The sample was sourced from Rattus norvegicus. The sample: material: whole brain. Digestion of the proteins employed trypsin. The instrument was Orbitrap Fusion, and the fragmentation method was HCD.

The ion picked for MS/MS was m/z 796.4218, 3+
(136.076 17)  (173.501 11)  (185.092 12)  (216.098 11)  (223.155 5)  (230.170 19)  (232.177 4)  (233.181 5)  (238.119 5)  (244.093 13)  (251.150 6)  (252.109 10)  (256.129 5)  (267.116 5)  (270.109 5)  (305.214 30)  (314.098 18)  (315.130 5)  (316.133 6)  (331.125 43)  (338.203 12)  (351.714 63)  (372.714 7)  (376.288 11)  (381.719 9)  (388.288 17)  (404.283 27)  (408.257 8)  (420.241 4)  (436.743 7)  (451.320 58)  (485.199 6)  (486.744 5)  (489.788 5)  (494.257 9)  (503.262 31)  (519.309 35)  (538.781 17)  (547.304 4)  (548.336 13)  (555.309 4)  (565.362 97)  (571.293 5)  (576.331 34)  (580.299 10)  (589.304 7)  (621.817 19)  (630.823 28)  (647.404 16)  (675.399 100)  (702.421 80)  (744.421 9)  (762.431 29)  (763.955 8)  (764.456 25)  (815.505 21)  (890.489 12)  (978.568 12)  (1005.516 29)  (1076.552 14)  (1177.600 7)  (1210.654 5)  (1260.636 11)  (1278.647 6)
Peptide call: [+304.2071]-VDGVSQDATTMYIHNK[+304.2071]
How sure: 0.99
Calculated mass: 2386.2448 Da | Precursor mass error: -0.5 ppm | Explained intensity: 72% | Cleavages seen: 15 of 15 | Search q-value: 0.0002 | Order not fixed by the main ion series: none
Interpreted peaks: 136.076 is Y immonium | 216.098 is internal-SQ | 223.155 is internal-IH-CO | 244.093 is internal-QD | 251.150 is internal-IH | 252.109 is internal-HN | 305.214 is intact tag | 315.130 is internal-QDA | 331.125 is internal-SQD | 351.714 is y3 2+ | 376.288 is a1 | 404.283 is b1 | 408.257 is y4 2+ | 451.320 is y1 | 489.788 is y5 2+ | 519.309 is b2 | 548.336 is a3 | 555.309 is y6 2+ | 565.362 is y2 | 576.331 is b3 | 647.404 is a4 | 675.399 is b4 | 702.421 is y3 | 744.421 is b5-H2O | 762.431 is b5 | 815.505 is y4 | 890.489 is b6 | 978.568 is y5 | 1005.516 is b7 | 1076.552 is b8 | 1177.600 is b9 | 1210.654 is y7 | 1260.636 is b10-H2O | 1278.647 is b10